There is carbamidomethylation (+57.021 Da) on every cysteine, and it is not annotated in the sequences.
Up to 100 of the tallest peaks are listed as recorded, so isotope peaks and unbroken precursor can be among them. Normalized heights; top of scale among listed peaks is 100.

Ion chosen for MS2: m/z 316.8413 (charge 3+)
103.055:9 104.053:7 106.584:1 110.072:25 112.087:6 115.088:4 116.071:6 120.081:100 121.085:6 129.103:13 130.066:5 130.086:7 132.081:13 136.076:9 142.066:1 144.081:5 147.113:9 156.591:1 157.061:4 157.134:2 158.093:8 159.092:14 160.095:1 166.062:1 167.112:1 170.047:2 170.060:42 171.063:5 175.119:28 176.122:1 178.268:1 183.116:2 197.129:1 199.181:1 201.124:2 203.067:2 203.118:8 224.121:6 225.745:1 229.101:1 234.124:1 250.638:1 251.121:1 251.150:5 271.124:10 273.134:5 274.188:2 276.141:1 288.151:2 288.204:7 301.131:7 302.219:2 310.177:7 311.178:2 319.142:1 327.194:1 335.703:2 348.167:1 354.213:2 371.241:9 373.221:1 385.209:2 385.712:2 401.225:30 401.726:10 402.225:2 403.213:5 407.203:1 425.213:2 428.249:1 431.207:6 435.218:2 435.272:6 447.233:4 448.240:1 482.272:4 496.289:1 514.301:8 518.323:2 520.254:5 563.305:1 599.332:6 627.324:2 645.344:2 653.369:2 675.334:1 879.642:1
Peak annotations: {"104.053": "Imm-M", "112.087": "Imm-R-NH3", "120.081": "Imm-F", "121.085": "Imm-F 13C", "158.093": "y1-NH3", "175.119": "y1", "176.122": "y1 13C", "197.129": "int PV", "251.121": "a2", "274.188": "y2", "288.151": "int MR", "327.194": "y5-NH3²⁺", "335.703": "y5²⁺", "354.213": "y3-NH3", "371.241": "y3", "401.225": "y6²⁺", "401.726": "y6²⁺ 13C", "402.225": "y6²⁺ 13C2", "431.207": "int MRE[+14.0157]", "435.218": "b3", "496.289": "y4-H2O", "514.301": "y4", "653.369": "y5-NH3", "675.334": "b5"}
Ranked matches:
1. FMRE[+14.0157]PVR [90%]
PTMs: methylation on E4; Monoisotopic mass: 947.5011 Da; Precursor error: +1.0 ppm; Matched intensity: 44%; Backbone bonds with an ion: 6 of 6; Taxon: Neurospora crassa; Neutral mass: 947.502 Da; Order not shown by the fragments: none

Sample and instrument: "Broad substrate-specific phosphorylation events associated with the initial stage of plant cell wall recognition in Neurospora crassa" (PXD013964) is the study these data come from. The analysed material came from Neurospora crassa. Conditions of this sample: strain: FGSC 2489; genotype: wild type; medium: Vogel's salts, pre-grown on 2% sucrose; treatment: cellobiose; dose: 0.5%; time: 2 minute. Proteins were cut into peptides with trypsin. Tandem mass spectra were obtained on Q Exactive.